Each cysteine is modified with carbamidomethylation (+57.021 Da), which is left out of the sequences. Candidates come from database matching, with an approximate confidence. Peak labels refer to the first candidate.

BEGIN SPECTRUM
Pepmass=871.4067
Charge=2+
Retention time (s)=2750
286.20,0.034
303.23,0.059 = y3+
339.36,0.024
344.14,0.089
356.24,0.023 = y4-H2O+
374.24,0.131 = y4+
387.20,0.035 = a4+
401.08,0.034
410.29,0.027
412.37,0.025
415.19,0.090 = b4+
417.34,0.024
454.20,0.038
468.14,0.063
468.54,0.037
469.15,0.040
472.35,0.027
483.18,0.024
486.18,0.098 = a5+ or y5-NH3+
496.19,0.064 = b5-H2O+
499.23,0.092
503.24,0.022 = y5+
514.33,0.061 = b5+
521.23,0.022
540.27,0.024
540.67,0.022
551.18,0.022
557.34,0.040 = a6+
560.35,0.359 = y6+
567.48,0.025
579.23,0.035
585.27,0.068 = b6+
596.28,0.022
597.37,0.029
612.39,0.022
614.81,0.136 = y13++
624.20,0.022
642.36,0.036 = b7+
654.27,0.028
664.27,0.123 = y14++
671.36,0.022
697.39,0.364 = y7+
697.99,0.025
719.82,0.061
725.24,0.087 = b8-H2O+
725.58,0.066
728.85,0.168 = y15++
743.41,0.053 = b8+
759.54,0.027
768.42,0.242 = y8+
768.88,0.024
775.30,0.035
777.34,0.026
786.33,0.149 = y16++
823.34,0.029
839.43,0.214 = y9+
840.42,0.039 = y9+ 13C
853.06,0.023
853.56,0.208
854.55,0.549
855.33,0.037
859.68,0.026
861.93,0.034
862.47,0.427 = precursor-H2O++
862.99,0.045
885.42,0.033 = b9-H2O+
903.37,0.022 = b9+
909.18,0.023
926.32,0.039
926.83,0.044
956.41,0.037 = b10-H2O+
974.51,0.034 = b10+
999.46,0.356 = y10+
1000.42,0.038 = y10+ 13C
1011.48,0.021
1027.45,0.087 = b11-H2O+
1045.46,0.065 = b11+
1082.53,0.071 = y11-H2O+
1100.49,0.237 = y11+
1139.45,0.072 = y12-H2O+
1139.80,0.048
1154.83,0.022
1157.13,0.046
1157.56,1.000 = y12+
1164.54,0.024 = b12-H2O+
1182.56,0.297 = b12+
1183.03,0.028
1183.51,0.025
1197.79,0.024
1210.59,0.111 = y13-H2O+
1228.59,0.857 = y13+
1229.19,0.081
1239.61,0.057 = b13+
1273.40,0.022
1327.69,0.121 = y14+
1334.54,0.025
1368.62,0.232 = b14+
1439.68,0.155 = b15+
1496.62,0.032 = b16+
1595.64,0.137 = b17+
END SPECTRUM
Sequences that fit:
#1 GIDEVAGTCAAHGEAGVK (99%)
Modified residues: only the fixed ones
Cleavages seen: 16 of 17
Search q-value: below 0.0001
Protein match: Transketolase (AB1Y20_001619, A0AB34K965)
Observed mass: 1740.799 Da

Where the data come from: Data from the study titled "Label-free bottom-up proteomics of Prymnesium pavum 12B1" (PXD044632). Material from Prymnesium parvum was analysed. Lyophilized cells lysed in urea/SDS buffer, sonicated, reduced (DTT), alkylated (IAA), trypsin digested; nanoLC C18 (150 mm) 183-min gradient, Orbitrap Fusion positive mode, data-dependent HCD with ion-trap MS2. Sample conditions: strain: 12B1; material: lyophilized cell pellet; extract: tryptic peptides (urea/SDS lysate). Proteins were proteolysed with trypsin. Run on Orbitrap Fusion, fragmented with CID. Fragment tolerance: 0.5 m/z.